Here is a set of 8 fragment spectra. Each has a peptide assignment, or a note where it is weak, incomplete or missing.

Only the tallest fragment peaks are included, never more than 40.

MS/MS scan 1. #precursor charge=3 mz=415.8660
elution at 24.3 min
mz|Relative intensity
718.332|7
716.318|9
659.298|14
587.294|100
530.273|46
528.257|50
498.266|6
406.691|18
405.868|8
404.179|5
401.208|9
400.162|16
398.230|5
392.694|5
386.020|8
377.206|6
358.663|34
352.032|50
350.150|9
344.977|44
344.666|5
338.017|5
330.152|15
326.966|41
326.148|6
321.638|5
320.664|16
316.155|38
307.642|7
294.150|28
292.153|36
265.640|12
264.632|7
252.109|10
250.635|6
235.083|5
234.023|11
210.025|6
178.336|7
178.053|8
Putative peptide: VHYQMGLNHF
Estimated confidence: 0.55
Alternative assignments: none
Marked peaks: y5 (587.294), b4 (528.257), y4 (530.273), b6++ (358.663), y5++ (294.150), b7-NH3++ (406.691), y3-NH3 (400.162), b5++ (330.152), b5 (659.298), y4++ (265.640), internal-NH (252.109), b6-NH3++ (350.150), b6 (716.318), y6 (718.332), b4++ (264.632), b5-NH3++ (321.638)

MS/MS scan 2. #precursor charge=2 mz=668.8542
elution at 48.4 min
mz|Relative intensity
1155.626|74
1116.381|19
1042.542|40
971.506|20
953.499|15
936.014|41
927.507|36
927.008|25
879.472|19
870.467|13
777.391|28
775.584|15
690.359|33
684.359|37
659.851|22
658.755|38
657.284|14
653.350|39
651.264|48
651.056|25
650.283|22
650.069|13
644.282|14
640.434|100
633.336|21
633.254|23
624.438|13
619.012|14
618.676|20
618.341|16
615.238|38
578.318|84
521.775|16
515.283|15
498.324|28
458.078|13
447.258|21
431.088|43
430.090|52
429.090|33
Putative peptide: AAAELDISTVAIY
Estimated confidence: 0.85
Alternative assignments: none
PTMs: none | Calculated mass: 1335.6922 Da | Cleavage: one end was not made by the enzyme
Marked peaks: b12 (1155.626), b11 (1042.542), y6 (653.350), b7 (684.359), parent-H2O++ (659.851), y4-H2O (447.258), b10 (971.506), b10-H2O (953.499)

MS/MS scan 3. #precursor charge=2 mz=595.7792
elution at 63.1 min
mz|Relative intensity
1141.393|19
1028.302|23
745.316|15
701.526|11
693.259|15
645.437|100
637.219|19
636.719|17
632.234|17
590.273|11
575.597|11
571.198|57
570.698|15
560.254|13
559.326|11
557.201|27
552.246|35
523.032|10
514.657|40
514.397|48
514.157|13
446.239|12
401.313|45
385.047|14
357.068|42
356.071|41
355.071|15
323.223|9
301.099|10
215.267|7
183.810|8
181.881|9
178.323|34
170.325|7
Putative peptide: DC(+57.02)GDLALWAGL
Estimated confidence: 0.60
Alternative assignments: none
Marked peaks: b6 (632.234), b7 (745.316), y4 (446.239), y5 (559.326)

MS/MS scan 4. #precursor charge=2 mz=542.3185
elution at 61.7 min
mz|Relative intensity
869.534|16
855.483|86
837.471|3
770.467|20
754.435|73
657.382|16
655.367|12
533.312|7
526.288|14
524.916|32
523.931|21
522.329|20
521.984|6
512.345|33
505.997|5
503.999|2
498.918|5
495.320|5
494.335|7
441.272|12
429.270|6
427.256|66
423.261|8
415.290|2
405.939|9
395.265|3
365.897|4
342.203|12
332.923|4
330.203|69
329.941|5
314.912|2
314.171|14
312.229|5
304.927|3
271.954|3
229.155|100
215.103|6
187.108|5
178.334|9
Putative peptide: DVVLLDVTPL
Estimated confidence: 0.99
Alternative assignments: none
PTMs: none | Calculated mass: 1082.6223 Da | Cleavage: one end was not made by the enzyme
Marked peaks: y2 (229.155), b8 (855.483), b7 (754.435), y3 (330.203), b4 (427.256), b5-H2O (522.329), y7 (770.467), y8 (869.534), y6 (657.382), b3 (314.171), y5-H2O (526.288), internal-VLLD (441.272), internal-LLD (342.203), b6 (655.367), parent-H2O++ (533.312), y4 (429.270), b2 (215.103), a2 (187.108), internal-VVL (312.229), b8-H2O (837.471)

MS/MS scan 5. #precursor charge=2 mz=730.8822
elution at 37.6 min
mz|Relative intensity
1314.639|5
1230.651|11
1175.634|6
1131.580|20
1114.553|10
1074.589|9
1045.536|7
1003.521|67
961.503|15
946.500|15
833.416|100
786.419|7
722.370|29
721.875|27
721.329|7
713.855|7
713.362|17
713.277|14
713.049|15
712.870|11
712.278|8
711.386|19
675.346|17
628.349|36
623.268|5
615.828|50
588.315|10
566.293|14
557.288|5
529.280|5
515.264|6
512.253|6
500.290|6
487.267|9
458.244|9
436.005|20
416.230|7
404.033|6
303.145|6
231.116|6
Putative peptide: VMVQGITGSTALFH
Estimated confidence: 0.99
Alternative assignments: none
PTMs: none | Calculated mass: 1459.7493 Da | Cleavage: one end was not made by the enzyme
Marked peaks: y8 (833.416), y10 (1003.521), y12++ (615.828), b6 (628.349), parent-NH3++ (722.370), parent-H2O++ (721.875), y11 (1131.580), b7-H2O (711.386), y6 (675.346), y9 (946.500), y11++ (566.293), y12 (1230.651), y5 (588.315), y11-NH3 (1114.553), b4 (458.244), y4 (487.267), b8 (786.419), y3 (416.230), b11 (1045.536), y2 (303.145), b2 (231.116), b5 (515.264), y11-H2O++ (557.288)

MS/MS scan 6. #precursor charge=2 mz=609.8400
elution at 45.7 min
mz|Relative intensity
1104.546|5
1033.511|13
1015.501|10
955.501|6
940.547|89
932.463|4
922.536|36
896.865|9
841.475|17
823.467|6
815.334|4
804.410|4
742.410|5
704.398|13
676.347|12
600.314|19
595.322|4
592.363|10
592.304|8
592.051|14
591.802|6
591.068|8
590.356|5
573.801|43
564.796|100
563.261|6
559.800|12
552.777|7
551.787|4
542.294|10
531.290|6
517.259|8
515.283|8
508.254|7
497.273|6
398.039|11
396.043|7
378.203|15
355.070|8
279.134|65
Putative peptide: ASAATINIVVPY
Estimated confidence: 0.90
Alternative assignments: none
PTMs: none | Calculated mass: 1217.6656 Da | Cleavage: one end was not made by the enzyme
Marked peaks: b10 (940.547), y2 (279.134), b10-H2O (922.536), b9 (841.475), y3 (378.203), y6 (704.398), b6 (515.283), b6-H2O (497.273), b9-H2O (823.467), y5 (590.356), b8 (742.410)

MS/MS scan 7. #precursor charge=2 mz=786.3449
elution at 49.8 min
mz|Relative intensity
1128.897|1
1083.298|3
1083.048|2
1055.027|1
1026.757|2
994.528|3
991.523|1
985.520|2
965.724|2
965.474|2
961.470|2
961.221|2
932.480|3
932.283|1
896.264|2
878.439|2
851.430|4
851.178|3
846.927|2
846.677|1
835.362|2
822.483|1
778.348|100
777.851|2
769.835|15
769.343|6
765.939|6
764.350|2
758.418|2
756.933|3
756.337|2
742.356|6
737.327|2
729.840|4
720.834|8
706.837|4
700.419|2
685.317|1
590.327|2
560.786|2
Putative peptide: YVEADAWQSWGPY
Estimated confidence: 0.45
Alternative assignments: none
Marked peaks: y6 (737.327), b7 (835.362)

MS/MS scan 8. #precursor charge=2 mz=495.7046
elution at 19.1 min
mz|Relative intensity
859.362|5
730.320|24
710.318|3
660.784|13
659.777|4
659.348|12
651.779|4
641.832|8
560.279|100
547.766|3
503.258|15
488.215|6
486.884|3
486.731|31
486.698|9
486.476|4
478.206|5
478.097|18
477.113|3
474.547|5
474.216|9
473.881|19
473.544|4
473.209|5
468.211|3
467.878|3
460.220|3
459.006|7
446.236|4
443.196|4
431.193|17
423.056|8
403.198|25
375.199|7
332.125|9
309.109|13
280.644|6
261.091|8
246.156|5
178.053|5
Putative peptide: MESDLMQH
Estimated confidence: 0.35
Alternative assignments: none
Marked peaks: y6 (730.320), parent-H2O++ (486.698), b2 (261.091), y7 (859.362)

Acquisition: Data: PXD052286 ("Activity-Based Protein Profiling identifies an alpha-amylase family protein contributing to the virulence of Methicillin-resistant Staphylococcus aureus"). Taxonomy: Staphylococcus aureus. The peptides result from digestion with trypsin. Recorded with CID fragmentation (instrument: LTQ Orbitrap).